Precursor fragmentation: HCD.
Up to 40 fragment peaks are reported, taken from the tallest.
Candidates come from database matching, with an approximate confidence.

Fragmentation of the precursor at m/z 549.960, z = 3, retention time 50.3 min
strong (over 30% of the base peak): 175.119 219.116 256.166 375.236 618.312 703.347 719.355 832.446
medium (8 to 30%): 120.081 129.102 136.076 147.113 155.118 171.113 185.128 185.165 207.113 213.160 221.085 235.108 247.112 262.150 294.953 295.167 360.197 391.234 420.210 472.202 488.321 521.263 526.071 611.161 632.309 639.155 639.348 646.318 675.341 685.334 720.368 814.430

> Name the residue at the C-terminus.
Lysine, i.e. K.

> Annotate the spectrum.
147.113 [y1 +K], 420.210 [y4 +SAD], 521.263 [y5 +T], 618.312 [y6 +P], 719.355 [y7 +T], 832.446 [y8 +L], 247.112 [b2 +M[+15.9949]V], 360.197 [b3 +L], 632.309 [b6 +GSQ], 703.347 [b7 +A], 129.102 [y1-H2O], 814.430 [y8-H2O], 639.348 [b7-CH4SO], 685.334 [b7-H2O], 219.116 [a2], 171.113 [internal LG], 185.128 [internal AL], 185.165 [internal VL-CO], 213.160 [internal VL]

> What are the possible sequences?
M[+15.9949]VLGSQALLTPTSADK [0.99]

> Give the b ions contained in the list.
b2, b3, b6 and b7.

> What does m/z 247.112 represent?
The ion at m/z 247.112 is b2, corresponding to the first 2 residues (MV), charge 1+.

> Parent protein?
2-hydroxyacyl-CoA lyase 2 (ILVBL, A1L0T0), residues 288 to 303.

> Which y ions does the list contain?
y1, y4, y5, y6, y7 and y8.